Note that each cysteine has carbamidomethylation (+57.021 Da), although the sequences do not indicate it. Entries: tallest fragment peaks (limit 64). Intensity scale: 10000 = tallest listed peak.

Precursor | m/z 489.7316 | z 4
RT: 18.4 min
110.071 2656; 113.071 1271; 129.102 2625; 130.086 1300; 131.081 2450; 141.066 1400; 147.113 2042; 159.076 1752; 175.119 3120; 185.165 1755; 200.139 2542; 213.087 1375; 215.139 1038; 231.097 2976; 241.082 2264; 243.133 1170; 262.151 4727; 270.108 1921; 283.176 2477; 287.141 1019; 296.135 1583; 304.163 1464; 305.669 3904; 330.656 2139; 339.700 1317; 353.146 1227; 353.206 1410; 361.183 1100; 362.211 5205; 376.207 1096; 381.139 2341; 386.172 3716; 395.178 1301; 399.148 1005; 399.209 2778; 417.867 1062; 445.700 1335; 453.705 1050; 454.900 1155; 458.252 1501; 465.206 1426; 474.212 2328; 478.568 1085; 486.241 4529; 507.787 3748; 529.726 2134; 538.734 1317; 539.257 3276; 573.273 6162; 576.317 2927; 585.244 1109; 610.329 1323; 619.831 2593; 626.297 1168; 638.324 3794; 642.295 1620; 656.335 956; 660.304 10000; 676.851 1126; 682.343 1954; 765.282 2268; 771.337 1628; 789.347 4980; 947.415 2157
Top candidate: GTHKDVLEEGTESSSHSR
Estimated confidence: near certain
PTMs: none | Elemental formula: C78H126N26O33 | Calculated mass: 1954.8981 Da | Explained intensity: 58% | Backbone bonds with an ion: 15 of 17 | Neutral mass: 1954.897 Da
Identified fragments: Imm-H (110.07), a2 (131.08), b2-H2O (141.07), b2 (159.08), y1 (175.12), TE-H2O internal (213.09), LE-CO internal (215.14), TE internal (231.10), LE internal (243.13), y2 (262.15), y5^2 (287.14), b3 (296.14), y6^2 (330.66), b7^2 (376.21), y7-H2O^2 (386.17), y7^2 (395.18), y3 (399.21), y8^2 (445.70), y9-H2O^2 (465.21), y9^2 (474.21), y4 (486.24), y10-H2O^2 (529.73), y10^2 (538.73), b5 (539.26), y5 (573.27), a6 (610.33), b6 (638.32), y6-H2O (642.30), y6 (660.30), y7-H2O (771.34), y7 (789.35), y9 (947.42)

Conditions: The sample analysed here came from Homo sapiens. The sample: clinical group: histologically normal; time: adult; material: testis; extract: basic reversed-phase peptide fractionation; method: basic reversed-phase fractionation, LTQ Orbitrap Elite; fraction: 13. Peptides were generated by digestion with trypsin. The fragmentation method was HCD.